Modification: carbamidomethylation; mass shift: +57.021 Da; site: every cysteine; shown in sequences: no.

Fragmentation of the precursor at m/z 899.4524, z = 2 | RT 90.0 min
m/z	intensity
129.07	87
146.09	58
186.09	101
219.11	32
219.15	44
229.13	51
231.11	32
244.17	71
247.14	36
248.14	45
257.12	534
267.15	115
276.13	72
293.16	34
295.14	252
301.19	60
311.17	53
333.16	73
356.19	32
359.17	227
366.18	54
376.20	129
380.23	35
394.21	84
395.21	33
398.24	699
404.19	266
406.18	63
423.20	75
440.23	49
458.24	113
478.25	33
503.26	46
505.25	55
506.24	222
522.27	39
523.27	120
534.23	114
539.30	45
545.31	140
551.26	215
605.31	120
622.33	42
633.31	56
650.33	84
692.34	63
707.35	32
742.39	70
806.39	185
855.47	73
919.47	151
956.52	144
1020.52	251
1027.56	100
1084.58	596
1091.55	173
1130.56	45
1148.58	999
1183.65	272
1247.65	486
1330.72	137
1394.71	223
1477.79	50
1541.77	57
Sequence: AGQFFVGATLNM[Oxidation]FPGPK
Conf.: high
Lower-ranked matches: none close
Modifications: oxidation on M12
Elemental formula: C84H124N20O22S
Calculated mass: 1796.8920 Da
Cleavages seen: 14 of 16
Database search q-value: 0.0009
Observed mass: 1796.890 Da
Residues the ladder does not order: A1-G2, P16-K17
Peak identities:
  129.07 b(2)
  186.09 int. GQ
  219.15 int. FV-CO
  229.13 a(3)
  244.17 y(2)
  247.14 int. FV
  248.14 int. QF-CO
  257.12 b(3)
  267.15 int. FF-CO
  276.13 int. QF
  295.14 int. FF
  301.19 y(3)
  333.16 int. GQF
  376.20 a(4)
  380.23 y(4)-H2O
  394.21 int. FFV
  398.24 y(4)
  404.19 b(4)
  423.20 int. QFF
  522.27 int. QFFV
  523.27 a(5)
  534.23 b(5)-NH3
  545.31 y(5)
  551.26 b(5)
  622.33 a(6)
  633.31 b(6)-NH3
  650.33 b(6)
  692.34 y(6)
  707.35 b(7)
  742.39 y(7)-CH4SO
  806.39 y(7)
  855.47 y(8)-CH4SO
  919.47 y(8)
  956.52 y(9)-CH4SO
  1020.52 y(9)
  1027.56 y(10)-CH4SO
  1084.58 y(11)-CH4SO
  1091.55 y(10)
  1130.56 y(11)-H2O
  1148.58 y(11)
  1183.65 y(12)-CH4SO
  1247.65 y(12)
  1330.72 y(13)-CH4SO
  1394.71 y(13)
  1477.79 y(14)-CH4SO
  1541.77 y(14)

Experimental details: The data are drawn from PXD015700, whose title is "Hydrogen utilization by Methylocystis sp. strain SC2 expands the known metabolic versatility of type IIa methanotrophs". The material is from Methylocystis hydrogenophila. Enzyme used for proteolysis: trypsin. Run on Q Exactive.